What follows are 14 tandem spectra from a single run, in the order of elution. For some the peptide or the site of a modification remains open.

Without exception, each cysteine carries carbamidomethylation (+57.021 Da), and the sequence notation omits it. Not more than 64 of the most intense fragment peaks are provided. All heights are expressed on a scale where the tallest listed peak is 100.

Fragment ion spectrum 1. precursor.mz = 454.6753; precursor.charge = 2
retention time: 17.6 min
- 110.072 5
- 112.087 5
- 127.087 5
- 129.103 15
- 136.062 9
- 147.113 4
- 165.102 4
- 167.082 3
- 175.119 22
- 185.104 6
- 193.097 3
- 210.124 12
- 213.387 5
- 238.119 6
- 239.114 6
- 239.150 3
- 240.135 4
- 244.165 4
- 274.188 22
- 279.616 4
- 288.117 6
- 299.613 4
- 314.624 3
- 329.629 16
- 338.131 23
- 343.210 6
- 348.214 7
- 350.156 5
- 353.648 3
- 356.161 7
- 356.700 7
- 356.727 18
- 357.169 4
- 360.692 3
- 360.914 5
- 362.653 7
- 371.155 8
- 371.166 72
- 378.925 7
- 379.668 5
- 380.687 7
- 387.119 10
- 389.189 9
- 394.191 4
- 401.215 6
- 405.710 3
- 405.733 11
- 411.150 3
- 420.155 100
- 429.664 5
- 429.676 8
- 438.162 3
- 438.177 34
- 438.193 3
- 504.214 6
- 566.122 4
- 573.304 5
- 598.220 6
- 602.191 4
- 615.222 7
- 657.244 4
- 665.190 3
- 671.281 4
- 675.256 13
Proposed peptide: unidentified

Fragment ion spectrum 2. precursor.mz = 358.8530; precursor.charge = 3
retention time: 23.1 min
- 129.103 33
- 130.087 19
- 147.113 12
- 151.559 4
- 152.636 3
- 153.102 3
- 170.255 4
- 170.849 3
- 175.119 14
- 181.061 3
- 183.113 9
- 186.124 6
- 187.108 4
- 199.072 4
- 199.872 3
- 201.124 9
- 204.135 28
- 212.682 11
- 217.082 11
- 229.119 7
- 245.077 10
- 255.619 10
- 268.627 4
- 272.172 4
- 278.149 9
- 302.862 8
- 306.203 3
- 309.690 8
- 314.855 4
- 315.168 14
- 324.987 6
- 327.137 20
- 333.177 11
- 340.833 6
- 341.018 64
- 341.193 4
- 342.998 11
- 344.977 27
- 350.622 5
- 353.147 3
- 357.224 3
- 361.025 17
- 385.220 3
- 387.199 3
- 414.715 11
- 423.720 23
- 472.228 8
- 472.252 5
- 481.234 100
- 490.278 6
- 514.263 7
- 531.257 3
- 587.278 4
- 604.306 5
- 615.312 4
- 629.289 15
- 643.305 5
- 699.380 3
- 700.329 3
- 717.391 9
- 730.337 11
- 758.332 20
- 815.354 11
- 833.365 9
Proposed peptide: LDELRDEGK
How sure: 99%
Peak labels: 129.103 is y1-H2O+; 130.087 is y1-NH3+; 147.113 is y1+; 186.124 is y2-H2O+; 187.108 is y2-NH3+; 201.124 is a2+; 204.135 is y2+; 229.119 is b2+; 315.168 is y3-H2O+; 333.177 is y3+; 385.220 is internal LRD; 414.715 is y7-H2O++; 423.720 is y7++; 472.228 is y8-H2O++; 481.234 is y8++; 514.263 is internal DELR; 587.278 is y5-NH3+; 604.306 is y5+; 699.380 is y6-H2O+; 717.391 is y6+

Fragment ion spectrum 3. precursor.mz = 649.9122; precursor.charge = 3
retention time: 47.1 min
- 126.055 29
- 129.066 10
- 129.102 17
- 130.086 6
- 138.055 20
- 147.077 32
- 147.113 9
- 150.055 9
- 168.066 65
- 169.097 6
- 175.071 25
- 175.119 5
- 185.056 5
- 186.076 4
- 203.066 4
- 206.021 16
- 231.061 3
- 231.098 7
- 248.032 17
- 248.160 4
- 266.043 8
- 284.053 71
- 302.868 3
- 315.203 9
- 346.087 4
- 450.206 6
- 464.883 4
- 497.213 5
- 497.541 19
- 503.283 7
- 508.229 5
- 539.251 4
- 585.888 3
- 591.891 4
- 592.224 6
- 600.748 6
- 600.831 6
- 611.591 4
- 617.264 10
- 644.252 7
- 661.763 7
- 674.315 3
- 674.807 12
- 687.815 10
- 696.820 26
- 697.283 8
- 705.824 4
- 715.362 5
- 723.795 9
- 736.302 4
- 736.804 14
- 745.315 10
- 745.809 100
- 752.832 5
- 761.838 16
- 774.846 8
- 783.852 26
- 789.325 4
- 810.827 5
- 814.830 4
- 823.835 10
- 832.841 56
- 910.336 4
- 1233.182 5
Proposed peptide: unidentified

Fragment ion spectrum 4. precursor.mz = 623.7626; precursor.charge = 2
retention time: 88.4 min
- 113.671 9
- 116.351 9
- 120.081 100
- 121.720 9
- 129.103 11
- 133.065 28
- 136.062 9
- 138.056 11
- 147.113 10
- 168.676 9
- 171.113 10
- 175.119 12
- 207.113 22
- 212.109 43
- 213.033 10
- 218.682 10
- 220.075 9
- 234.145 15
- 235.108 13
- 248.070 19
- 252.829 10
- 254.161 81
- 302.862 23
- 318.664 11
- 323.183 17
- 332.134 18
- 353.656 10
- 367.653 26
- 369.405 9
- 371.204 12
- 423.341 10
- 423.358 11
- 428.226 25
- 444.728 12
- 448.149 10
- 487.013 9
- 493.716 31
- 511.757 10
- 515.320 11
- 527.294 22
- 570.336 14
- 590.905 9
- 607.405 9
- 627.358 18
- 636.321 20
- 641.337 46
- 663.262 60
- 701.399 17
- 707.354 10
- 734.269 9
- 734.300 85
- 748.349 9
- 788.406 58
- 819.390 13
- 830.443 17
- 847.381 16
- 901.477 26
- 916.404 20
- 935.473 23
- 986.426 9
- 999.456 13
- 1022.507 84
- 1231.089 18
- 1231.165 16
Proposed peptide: SCAEWVS[Phospho]LSK
How sure: 85%
Peak labels: 129.103 is y1-H2O+; 147.113 is y1+; 220.075 is a2+; 234.145 is y2+; 248.070 is b2+; 448.149 is b4+; 515.320 is y5-H3PO4+; 701.399 is y6-H3PO4+; 830.443 is y7-H3PO4+; 901.477 is y8-H3PO4+; 999.456 is y8+

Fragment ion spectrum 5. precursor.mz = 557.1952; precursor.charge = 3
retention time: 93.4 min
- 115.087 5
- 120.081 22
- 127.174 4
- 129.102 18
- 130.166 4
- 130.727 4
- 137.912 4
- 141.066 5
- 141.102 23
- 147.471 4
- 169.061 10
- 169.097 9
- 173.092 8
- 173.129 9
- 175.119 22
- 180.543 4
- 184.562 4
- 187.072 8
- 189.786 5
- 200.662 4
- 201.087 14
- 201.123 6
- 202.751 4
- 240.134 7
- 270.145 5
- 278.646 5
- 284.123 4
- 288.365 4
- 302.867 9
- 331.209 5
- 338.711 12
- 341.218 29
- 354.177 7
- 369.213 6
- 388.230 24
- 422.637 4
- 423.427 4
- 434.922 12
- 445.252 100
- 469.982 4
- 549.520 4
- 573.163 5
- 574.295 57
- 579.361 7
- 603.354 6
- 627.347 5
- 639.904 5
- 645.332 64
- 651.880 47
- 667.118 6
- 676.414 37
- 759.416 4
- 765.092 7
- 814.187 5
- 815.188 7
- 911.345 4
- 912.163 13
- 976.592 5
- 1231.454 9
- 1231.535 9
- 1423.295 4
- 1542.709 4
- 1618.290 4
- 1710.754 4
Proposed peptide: none found

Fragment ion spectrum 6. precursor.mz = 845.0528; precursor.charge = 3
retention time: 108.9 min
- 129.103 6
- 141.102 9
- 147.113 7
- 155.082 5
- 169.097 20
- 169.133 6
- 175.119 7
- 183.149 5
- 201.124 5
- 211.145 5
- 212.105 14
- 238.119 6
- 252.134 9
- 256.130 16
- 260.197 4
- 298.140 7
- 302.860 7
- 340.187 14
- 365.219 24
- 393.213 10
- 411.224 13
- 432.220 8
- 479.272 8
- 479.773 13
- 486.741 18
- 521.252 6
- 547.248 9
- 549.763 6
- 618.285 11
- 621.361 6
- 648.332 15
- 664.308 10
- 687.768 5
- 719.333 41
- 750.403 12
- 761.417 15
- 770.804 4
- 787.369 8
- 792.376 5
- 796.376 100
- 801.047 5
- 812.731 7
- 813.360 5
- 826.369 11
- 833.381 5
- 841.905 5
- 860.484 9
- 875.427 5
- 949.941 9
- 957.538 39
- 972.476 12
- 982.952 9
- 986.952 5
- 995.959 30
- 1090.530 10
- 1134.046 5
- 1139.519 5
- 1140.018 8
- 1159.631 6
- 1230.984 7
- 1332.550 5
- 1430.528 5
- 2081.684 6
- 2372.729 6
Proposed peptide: no confident match

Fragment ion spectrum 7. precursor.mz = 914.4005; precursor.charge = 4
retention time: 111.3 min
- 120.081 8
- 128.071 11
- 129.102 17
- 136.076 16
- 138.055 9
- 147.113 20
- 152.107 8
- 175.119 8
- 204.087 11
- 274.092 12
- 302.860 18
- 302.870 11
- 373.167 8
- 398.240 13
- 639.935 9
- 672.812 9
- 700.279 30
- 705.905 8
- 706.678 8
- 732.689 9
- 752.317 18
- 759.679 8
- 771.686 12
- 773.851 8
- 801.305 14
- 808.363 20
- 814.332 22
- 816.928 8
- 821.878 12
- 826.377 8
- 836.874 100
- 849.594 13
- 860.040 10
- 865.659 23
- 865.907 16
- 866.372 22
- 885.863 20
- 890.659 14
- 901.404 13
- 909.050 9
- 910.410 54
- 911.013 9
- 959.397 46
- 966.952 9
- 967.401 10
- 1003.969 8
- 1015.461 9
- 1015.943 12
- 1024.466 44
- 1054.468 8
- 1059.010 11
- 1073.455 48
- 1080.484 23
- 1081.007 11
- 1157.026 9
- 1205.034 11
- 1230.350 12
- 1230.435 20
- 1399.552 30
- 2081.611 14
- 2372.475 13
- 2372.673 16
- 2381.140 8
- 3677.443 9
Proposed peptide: unidentified

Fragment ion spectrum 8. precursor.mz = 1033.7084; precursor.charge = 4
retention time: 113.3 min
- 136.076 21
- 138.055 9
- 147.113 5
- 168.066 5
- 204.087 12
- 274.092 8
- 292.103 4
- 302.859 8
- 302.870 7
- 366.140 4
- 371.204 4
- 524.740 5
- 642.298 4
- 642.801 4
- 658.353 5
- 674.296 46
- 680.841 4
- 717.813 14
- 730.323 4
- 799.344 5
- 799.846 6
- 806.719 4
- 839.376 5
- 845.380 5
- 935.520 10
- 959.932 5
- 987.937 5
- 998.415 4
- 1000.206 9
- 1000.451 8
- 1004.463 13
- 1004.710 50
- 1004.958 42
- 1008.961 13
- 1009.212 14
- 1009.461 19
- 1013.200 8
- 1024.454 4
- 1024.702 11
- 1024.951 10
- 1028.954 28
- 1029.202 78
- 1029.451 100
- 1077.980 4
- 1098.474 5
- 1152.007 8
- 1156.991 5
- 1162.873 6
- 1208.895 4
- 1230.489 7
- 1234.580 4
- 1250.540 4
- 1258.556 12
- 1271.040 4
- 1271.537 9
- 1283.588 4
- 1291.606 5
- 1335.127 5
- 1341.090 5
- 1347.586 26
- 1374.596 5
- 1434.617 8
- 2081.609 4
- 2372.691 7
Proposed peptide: none found

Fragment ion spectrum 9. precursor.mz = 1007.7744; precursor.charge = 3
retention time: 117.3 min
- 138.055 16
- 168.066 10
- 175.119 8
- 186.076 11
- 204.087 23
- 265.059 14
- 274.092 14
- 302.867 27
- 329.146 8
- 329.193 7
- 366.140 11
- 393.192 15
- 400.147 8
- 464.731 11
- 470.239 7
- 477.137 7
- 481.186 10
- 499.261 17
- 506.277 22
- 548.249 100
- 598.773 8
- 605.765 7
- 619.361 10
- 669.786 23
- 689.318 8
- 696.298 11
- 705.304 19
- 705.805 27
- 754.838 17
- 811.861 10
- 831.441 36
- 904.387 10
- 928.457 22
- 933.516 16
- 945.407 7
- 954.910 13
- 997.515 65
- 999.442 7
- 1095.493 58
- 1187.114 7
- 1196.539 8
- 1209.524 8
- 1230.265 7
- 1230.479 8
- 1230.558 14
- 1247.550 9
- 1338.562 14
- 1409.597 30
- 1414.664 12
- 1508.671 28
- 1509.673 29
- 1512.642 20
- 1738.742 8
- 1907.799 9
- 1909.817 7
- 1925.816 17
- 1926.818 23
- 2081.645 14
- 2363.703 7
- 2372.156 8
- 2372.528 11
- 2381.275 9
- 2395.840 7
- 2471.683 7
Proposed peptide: unassigned

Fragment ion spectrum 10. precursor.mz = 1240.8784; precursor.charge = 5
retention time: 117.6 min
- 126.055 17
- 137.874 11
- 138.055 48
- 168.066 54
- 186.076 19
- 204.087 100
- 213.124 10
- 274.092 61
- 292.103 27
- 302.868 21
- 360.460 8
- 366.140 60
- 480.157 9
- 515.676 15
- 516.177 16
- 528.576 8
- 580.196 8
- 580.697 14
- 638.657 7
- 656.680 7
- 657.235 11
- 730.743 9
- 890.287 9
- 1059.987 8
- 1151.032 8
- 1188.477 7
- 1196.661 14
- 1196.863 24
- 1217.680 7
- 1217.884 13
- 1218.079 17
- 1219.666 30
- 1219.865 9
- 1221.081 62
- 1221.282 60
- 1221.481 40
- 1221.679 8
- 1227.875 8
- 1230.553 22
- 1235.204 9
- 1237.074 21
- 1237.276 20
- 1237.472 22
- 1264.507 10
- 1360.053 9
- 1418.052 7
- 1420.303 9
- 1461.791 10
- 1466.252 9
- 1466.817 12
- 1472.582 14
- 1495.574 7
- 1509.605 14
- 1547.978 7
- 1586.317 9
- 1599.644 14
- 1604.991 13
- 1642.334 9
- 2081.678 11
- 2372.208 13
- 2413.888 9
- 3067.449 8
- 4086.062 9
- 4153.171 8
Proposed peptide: no confident match

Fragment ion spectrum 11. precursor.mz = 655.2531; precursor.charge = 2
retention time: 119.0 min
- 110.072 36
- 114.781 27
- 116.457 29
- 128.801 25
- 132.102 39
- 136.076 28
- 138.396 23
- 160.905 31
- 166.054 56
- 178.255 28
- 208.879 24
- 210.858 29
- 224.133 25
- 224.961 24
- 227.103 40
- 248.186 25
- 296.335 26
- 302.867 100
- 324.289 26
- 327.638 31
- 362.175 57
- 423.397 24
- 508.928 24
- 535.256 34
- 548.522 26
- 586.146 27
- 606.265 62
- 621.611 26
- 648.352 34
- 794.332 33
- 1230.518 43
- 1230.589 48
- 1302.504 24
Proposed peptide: none found

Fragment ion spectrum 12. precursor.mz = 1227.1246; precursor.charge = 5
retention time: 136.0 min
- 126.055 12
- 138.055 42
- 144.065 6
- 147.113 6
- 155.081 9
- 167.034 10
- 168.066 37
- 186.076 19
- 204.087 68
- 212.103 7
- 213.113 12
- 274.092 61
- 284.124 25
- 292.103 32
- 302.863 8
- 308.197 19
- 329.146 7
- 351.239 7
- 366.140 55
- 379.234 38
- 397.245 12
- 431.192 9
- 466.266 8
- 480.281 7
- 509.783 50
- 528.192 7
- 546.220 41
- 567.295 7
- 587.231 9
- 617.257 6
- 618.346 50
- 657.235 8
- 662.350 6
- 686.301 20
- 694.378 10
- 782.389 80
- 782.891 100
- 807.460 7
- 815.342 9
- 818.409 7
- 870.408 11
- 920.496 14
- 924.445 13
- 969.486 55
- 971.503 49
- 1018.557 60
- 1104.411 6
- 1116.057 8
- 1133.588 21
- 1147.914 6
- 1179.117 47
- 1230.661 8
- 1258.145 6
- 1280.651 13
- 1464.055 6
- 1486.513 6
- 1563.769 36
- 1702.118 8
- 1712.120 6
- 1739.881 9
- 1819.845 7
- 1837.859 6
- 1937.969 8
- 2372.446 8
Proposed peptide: unassigned

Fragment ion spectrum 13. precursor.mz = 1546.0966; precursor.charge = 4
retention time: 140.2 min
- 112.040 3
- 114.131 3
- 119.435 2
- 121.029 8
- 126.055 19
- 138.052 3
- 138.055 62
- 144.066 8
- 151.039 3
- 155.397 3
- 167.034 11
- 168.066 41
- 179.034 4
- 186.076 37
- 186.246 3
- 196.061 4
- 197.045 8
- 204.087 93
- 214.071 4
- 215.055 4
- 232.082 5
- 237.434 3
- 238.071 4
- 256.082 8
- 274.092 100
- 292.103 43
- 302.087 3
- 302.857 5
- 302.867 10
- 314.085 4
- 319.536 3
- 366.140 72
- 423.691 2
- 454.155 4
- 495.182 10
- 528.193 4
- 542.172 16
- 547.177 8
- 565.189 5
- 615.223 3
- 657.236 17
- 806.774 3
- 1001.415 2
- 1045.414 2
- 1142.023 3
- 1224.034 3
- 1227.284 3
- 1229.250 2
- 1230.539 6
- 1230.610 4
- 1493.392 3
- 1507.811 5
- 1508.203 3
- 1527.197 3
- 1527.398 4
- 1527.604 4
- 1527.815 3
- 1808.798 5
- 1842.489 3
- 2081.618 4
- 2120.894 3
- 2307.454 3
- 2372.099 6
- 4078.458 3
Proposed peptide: no confident match

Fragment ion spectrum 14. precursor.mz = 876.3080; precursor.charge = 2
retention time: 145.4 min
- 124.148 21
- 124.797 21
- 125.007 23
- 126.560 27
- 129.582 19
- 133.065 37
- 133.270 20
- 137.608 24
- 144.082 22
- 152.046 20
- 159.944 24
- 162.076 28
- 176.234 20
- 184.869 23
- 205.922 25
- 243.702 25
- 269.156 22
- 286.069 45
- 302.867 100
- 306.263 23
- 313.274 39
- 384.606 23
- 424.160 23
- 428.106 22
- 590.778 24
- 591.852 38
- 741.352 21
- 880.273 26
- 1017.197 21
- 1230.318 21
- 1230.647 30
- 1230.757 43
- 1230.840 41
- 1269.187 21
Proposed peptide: no confident match

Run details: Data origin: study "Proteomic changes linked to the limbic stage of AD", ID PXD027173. Sampled organism(s): Homo sapiens. Cryostat sections lysed in SDS/DTT, alkylated, ethanol precipitated; lysines chemically acetylated with NAS-d3 for global/acetylome, or Fe(III)-IMAC phosphopeptide enrichment; tryptic digestion; nanoLC C18 on Q Exactive HF-X, top20 or top15 DDA. Experimental condition: material: brain tissue, entorhinal cortex; clinical group: Alzheimer's disease (Braak stage III-IV); extract: Fe(III)-IMAC phosphopeptide enrichment. The sample was digested using trypsin. The experiment used HCD for fragmentation.